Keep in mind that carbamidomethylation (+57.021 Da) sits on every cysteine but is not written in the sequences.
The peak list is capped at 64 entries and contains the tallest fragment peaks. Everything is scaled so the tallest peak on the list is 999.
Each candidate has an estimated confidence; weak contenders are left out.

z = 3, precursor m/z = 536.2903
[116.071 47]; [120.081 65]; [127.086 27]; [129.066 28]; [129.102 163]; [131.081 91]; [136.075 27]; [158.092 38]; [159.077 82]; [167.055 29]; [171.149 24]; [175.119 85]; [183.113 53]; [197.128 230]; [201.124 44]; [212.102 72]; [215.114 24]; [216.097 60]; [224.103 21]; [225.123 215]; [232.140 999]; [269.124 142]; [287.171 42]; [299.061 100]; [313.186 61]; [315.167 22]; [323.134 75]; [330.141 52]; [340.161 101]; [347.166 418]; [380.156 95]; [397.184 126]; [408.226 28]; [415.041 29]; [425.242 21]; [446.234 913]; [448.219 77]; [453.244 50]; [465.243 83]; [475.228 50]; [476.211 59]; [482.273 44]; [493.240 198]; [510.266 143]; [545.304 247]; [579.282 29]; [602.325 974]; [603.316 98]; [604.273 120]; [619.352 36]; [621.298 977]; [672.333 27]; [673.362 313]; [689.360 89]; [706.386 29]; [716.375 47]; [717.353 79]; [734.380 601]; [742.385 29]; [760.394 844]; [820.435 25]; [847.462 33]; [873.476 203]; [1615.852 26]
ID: (-17.03)-QLGPNQILSAGVVDGR (prob. 99%)
Mods: cyclisation to pyroglutamate on the N-terminus; Monoisotopic mass: 1605.8475 Da; Intensity explained: 86%; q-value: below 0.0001; From protein: 5-methyltetrahydropteroyltriglutamate--homocysteine S-methyltransferase (SMACR_05345, A0A8S8ZWH3); Precursor neutral mass: 1605.849 Da
Labelled peaks: y1 at 175.119, y2 at 232.140, y3 at 347.166, y4 at 446.234, y5 at 545.304, y6 at 602.325, y7 at 673.362, y8 at 760.394, y9 at 873.476, b2 at 225.123, b5 at 493.240, b6 at 621.298, b7 at 734.380, b8 at 847.462, y1-17 at 158.092, y2-17 at 215.114, y3-17 at 330.141, y8-18 at 742.385, b5-18 at 475.228, b5-17 at 476.211, b6-17 at 604.273, b7-18 at 716.375, b7-17 at 717.353, a2 at 197.128, a5 at 465.243, a7 at 706.386, AG internal at 129.066, SA-28 internal at 131.081, SA internal at 159.077, LS-18 internal at 183.113, LS internal at 201.124, PN internal at 212.102, SAG internal at 216.097, GPN internal at 269.124, SAGV internal at 315.167, PNQ internal at 340.161, GPNQ internal at 397.184, PNQI internal at 453.244

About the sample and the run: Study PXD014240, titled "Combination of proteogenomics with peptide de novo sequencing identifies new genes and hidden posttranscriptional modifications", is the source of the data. The sample material stems from Sordaria macrospora. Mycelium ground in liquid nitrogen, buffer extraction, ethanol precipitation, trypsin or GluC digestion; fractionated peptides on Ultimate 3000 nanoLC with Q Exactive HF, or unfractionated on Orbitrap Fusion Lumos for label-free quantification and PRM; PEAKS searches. Conditions of this sample: strain: R19027 (wild type); genotype: wild type; genome: PRJNA391581; material: mycelium; time: 7 days; medium: BMM liquid medium; method: trypsin digestion, pH 8. Peptides were generated by digestion with trypsin.